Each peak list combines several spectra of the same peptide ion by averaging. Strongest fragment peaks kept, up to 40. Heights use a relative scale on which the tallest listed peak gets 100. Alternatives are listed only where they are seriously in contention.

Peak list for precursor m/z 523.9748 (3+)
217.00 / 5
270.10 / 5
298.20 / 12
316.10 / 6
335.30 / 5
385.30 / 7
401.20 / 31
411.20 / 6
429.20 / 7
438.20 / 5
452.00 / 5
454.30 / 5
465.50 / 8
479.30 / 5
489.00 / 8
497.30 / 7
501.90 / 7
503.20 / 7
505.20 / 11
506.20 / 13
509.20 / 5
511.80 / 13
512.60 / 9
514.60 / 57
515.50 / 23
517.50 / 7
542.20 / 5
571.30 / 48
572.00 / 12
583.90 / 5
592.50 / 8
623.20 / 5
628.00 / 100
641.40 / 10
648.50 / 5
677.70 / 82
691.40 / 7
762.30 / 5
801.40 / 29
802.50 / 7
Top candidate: DTVIIVKPIDTLDK
Est. probability: 0.90
Mods: none; Molecular formula: C71H124N16O23; Source protein: NADPH--cytochrome P450 reductase (ccr1, P36587); Location: 332-345; Organism: Schizosaccharomyces pombe; Stretches of unproven order: D1-T2, P8-K14
Fragment ions:
* 217.00 = b2
* 298.20 = b3-H2O
* 316.10 = b3
* 385.30 = b7++
* 401.20 = y7++
* 411.20 = b4-H2O
* 429.20 = b4
* 465.50 = y8++
* 506.20 = y9-H2O++ or y9-NH3++
* 514.60 = y9++
* 542.20 = b5
* 571.30 = y10++
* 628.00 = y11++
* 641.40 = b6
* 677.70 = y12++
* 801.40 = y7
* 802.50 = y7 13C

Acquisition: The sample was obtained from Schizosaccharomyces pombe. The fragments were produced by CID. MS2 resolution: low (0.5 m/z tolerance).